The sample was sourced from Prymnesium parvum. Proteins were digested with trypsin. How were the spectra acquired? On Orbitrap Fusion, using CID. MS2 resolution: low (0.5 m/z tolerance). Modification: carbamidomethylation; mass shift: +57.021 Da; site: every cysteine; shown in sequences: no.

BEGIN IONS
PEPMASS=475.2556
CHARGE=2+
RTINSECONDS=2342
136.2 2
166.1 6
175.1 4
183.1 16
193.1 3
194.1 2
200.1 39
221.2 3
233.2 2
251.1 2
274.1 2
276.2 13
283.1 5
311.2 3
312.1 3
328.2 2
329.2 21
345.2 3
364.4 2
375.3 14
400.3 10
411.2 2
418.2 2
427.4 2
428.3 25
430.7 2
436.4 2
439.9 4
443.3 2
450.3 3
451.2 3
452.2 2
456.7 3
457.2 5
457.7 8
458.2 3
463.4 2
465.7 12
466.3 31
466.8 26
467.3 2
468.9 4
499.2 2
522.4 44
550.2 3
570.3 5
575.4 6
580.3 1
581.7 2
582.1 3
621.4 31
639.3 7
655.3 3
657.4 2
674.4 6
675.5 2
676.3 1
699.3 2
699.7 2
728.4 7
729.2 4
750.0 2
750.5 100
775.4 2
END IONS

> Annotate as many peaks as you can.
y1 (175.1); b2-NH3 (183.1); b2 (200.1); y2 (276.2); b3 (329.2); y3 (375.3); a4 (400.3); b4-NH3 (411.2); b4 (428.3); y7++ (439.9); precursor-H2O++ (466.3); y4 (522.4); b5 (575.4); y5 (621.4); b6-NH3 (657.4); b6 (674.4); b6 M+1 (675.5); y6 (750.5); b7 (775.4)

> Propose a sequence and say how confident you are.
{"AQEVFVTR": 0.99}